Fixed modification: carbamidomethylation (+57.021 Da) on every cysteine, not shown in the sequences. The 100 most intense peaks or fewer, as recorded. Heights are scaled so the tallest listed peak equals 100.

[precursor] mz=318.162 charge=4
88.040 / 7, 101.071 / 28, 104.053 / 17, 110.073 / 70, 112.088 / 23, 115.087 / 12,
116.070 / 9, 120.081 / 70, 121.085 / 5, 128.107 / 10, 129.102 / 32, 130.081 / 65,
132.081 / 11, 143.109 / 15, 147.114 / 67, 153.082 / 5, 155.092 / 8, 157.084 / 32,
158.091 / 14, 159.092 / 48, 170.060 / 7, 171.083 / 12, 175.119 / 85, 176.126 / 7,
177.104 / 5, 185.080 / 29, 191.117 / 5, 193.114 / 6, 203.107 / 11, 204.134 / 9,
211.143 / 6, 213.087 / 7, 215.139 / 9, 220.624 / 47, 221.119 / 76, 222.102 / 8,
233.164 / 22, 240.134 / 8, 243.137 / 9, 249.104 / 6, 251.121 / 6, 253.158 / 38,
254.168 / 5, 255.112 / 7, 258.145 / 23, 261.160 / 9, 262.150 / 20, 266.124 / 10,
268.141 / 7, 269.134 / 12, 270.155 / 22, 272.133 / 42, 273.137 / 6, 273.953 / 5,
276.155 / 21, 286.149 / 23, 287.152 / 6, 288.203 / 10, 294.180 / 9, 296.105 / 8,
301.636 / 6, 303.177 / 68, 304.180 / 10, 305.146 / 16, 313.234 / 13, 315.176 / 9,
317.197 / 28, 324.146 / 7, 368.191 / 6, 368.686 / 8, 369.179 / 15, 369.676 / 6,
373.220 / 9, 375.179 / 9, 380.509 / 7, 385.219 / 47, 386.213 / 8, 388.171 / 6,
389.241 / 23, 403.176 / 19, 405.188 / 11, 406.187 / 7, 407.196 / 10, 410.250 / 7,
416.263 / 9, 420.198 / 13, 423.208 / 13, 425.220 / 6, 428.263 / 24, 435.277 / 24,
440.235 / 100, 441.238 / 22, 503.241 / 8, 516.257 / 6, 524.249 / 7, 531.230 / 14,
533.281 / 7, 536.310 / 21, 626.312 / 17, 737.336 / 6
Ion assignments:
- 175.119: y1+ +R
- 303.177: y2+ +Q
- 440.235: y3+ +H
- 220.624: y3++
- 626.312: y4+ +W
- 385.219: b3+ +IRD
- 193.114: b3++
- 516.257: b4+ +M
- 158.091: y1-NH3+
- 286.149: y2-NH3+
- 423.208: y3-NH3+
- 305.146: y4-NH3++
- 737.336: y5-NH3+
- 369.179: y5-NH3++
- 368.191: b3-NH3+
- 407.196: b6-NH3++
- 403.176: int(RDM)
- 531.230: int(RDMQ)
- 88.040: D immonium
- 101.071: Q immonium
- 104.053: M immonium
- 110.073: H immonium
- 112.088: R-NH3 immonium
- 159.092: W immonium
- 287.152: y2-NH3+ 13C
- 304.180: y2+ 13C
- 441.238: y3+ 13C
Proposed peptide: IRDMQWHQR
Confidence: high, 99%
Molecular formula: C54H84N20O14S
Intensity explained: 40%
Cleavages seen: 6 of 8
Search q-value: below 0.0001
Residues the ladder does not order: I1-D3

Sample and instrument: Sample origin: Mus musculus. The study asks how diabetes changes the retinal proteome and O-glycoproteome in mice. Retinas from streptozotocin-induced diabetic and vehicle-treated control mice were taken 12 weeks after injection and analysed by global GeLC-MS/MS proteomics, with a separate O-glycan enriched workflow. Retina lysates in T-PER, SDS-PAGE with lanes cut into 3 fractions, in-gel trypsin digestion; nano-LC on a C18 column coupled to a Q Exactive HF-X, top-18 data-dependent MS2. Conditions of this sample: strain: C57BL/6J; material: retina; extract: global proteome (no glycan enrichment). The protease here was trypsin.